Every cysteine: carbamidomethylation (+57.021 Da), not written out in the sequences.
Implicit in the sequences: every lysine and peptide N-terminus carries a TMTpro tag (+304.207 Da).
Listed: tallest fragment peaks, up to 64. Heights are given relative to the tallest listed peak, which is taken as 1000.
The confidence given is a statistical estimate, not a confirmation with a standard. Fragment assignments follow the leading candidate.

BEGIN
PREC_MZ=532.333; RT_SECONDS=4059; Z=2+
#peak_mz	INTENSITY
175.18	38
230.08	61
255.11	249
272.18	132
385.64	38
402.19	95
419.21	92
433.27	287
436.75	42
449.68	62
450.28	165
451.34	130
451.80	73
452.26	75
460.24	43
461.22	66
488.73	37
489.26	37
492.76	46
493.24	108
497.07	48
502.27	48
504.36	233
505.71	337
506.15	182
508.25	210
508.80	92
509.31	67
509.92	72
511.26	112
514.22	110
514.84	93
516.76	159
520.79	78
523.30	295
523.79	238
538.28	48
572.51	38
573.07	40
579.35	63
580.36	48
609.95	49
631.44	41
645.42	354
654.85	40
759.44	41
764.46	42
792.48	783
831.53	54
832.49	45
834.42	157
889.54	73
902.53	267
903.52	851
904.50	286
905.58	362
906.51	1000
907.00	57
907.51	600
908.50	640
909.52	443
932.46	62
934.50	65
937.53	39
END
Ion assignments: {"175.18": "y1", "272.18": "y2", "419.21": "y3", "631.44": "y5", "433.27": "b2", "645.42": "b4", "792.48": "b5", "889.54": "b6", "255.11": "y2-NH3", "402.19": "y3-NH3", "504.36": "a3", "764.46": "a5", "514.22": "b3-H2O or y4-H2O", "523.30": "precursor-H2O++"}
Peptide candidates:
1. GAVLFPR [95%]
Modified residues: only the fixed ones; Elemental formula: C44[13C]7H83N11[15N]2O11; Calculated mass: 1062.6511 Da; Matched intensity: 26%; Bonds covered: 4 of 6; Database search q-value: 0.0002; Protein's organism: Streptomyces formicae

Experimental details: The biological material was derived from Streptomyces formicae. The sample: material: whole-cell biomass; medium: SFM agar; time: 5 days growth. Peptides were generated by digestion with trypsin. MS2 spectra: CID, acquired on Orbitrap Eclipse. Fragments were measured at unit resolution, so match them within 0.5 m/z.